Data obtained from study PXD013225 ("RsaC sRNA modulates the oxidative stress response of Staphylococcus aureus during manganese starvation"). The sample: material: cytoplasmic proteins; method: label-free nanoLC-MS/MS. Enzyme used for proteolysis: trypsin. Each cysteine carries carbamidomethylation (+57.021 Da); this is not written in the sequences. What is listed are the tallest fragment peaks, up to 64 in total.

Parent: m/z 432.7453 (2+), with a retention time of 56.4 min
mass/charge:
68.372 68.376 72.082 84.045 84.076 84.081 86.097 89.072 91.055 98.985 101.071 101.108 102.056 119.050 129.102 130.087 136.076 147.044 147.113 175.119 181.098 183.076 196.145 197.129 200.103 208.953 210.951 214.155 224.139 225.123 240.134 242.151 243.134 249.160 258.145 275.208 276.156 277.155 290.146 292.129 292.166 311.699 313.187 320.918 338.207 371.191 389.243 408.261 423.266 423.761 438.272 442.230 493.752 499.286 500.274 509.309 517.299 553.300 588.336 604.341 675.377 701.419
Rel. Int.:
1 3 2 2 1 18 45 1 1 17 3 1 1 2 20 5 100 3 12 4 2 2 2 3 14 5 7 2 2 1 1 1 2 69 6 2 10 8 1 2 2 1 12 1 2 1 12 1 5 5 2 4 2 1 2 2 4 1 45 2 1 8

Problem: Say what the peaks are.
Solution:
147.113: y1
276.156: y2
389.243: y3
517.299: y4
588.336: y5
701.419: y6
277.155: b2
129.102: y1-H2O
130.087: y1-NH3
258.145: y2-H2O
499.286: y4-H2O
500.274: y4-NH3
249.160: a2
200.103: internal-AQ
214.155: internal-QL-CO
225.123: internal-LE-H2O
242.151: internal-QL
243.134: internal-LE
313.187: internal-IAQ
371.191: internal-QLE
442.230: internal-AQLE
84.045: imm(E-H2O)
84.081: imm(K-NH3)
86.097: imm(L/I)
101.071: imm(Q)
101.108: imm(K)
102.056: imm(E)
136.076: imm(Y)

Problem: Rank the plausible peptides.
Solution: YIAQLEK
Match confidence: very strong
Lower-ranked matches: none found

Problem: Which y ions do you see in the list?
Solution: y1, y2, y3, y4, y5 and y6.